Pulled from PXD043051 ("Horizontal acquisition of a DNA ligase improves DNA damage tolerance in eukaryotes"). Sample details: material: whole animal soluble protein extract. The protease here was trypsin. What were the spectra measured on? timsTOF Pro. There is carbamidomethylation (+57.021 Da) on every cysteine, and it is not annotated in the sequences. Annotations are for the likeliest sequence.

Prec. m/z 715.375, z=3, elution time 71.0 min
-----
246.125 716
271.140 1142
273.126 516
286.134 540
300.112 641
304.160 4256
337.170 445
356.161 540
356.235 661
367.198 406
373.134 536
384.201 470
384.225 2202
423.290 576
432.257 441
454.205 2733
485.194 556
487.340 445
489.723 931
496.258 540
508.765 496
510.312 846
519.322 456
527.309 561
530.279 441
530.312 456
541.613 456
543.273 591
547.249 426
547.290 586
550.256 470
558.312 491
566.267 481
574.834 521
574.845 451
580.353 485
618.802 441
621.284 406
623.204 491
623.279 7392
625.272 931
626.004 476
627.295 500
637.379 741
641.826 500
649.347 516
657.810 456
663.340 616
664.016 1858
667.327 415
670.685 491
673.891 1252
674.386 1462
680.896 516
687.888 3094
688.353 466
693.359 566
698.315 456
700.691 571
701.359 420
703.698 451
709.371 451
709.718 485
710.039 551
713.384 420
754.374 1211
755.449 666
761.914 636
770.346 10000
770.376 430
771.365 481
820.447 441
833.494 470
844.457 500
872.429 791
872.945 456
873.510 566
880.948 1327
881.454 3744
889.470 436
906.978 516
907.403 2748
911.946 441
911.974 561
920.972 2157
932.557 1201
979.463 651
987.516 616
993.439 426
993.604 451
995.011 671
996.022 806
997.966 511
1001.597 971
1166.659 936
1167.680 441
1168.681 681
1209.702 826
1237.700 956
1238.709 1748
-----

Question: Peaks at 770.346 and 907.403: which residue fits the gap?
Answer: They sit 137.057 apart, and that matches histidine (H) (residue mass 137.059).

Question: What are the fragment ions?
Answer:
mz,ion
304.160,y2 +ER
566.267,y4 +FD
623.279,y5 +G
770.346,y6 +F
907.403,y7 +H
454.205,y7 2+
489.723,y8 2+ +A
754.374,y13 2+
880.948,y15 2+ +PR
663.340,y17 3+ +NI
271.140,b3 +GVN
384.225,b4 +I
637.379,b6 +PR
833.494,b8 +PV
932.557,b9 +V
510.312,b10 2+ +S
1166.659,b11 +F
1237.700,b12 +A
687.888,b13 2+ +H
920.972,b17 2+
872.429,y15-NH3 2+
367.198,b4-NH3
1001.597,b10-H2O
574.834,b11-H2O 2+
911.974,b17-H2O 2+
1209.702,a12
709.371,prec-H2O 3+

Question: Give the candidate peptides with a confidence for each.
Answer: GVNIPRPVVSFAHFGFDER (99%)